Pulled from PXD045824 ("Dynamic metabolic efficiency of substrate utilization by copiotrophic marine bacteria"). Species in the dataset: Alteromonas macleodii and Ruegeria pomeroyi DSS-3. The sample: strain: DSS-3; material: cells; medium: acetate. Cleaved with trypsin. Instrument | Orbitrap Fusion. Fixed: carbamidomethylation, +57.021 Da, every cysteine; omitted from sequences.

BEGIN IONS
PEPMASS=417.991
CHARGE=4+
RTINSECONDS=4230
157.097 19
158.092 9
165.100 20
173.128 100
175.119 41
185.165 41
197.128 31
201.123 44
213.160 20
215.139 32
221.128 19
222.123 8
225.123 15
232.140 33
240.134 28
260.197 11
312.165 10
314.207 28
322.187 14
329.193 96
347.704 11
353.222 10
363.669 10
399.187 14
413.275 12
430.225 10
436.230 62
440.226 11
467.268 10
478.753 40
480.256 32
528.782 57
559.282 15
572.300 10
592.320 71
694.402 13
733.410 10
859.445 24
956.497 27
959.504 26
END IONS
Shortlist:
- SIIVLSPPEHQHALK | 0.99
Modifications: none
Monoisotopic mass: 1667.9359 Da
Backbone bonds with an ion: 8 of 14
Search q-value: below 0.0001
Protein's organism: Ruegeria pomeroyi
Measured neutral mass: 1667.935 Da
Fragment assignments: 260.197: y2 | 733.410: y6 | 959.504: y8 | 480.256: y8++ | 528.782: y9++ | 572.300: y10++ | 201.123: b2 | 314.207: b3 | 413.275: b4 | 173.128: a2 | 322.187: internal HAL